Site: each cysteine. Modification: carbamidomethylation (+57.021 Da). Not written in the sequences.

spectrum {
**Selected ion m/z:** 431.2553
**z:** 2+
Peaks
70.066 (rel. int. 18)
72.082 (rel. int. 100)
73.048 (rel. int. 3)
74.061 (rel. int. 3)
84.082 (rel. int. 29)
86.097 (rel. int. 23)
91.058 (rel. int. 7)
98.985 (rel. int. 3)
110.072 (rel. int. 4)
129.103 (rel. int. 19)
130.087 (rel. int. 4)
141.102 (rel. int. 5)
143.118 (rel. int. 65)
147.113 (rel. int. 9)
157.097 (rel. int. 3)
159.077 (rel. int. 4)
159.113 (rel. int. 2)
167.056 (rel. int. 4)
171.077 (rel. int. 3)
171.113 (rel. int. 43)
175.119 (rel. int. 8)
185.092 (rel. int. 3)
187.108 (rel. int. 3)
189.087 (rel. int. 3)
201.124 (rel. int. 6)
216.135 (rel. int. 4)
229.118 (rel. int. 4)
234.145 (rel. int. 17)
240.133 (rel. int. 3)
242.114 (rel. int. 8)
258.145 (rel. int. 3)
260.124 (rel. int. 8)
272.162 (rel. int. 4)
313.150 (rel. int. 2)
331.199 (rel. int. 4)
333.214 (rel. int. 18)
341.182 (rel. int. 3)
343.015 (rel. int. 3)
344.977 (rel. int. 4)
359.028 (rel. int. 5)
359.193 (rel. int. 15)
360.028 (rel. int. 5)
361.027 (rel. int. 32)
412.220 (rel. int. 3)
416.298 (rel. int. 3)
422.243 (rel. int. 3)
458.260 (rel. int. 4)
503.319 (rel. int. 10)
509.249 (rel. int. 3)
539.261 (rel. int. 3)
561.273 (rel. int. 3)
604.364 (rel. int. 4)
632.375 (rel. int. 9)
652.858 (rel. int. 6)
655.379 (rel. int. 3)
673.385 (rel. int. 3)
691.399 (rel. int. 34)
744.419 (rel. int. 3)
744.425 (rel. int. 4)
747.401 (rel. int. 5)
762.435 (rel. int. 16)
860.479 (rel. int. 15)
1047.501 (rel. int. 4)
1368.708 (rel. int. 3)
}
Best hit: VASTAVVSK
ID confidence: 99%
Also possible: nothing close
PTMs: none
Elemental formula: C37H68N10O13
Error: -0.8 ppm
Explained intensity: 68%
Cleavages seen: 7 of 8
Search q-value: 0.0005
Protein: 2-methylcitrate dehydratase (SMACR_01359, A0A8S8ZW27)
Order taken from the database: A5-V6
Annotated peaks: y1 147.113, y2 234.145, y3 333.214, y5 503.319, y6 604.364, y7 691.399, y8 762.435, b2 171.113, b3 258.145, b4 359.193, y1-H2O 129.103, y1-NH3 130.087, y2-H2O 216.135, y7-H2O 673.385, y8-H2O 744.425, b3-H2O 240.133, b4-H2O 341.182, b5-H2O 412.220, a2 143.118, a4 331.199, internal AS 159.077, internal VS-CO 159.113, internal ST-H2O 171.077, internal VS 187.108, internal ST 189.087, internal AST-H2O 242.114, internal AST 260.124, internal TAV 272.162, imm(V) 72.082, imm(T) 74.061, imm(K-NH3) 84.082

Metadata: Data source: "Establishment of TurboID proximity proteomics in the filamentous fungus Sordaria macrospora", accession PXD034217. In terms of species, the sample is from Sordaria macrospora. Recorded for this sample: material: mycelium; medium: Sordaria Westergaard's medium with 50 nM biotin and 40 mg/L arginine; time: 4 days growth; treatment: biotin boost 10 µM, 30 min; extract: biotin affinity purification (Strep-Tactin). The sample was digested using trypsin. Which instrument? Q Exactive HF. Peaks come from MaxQuant's processed lists, in which most multiply charged fragments are given as 1+.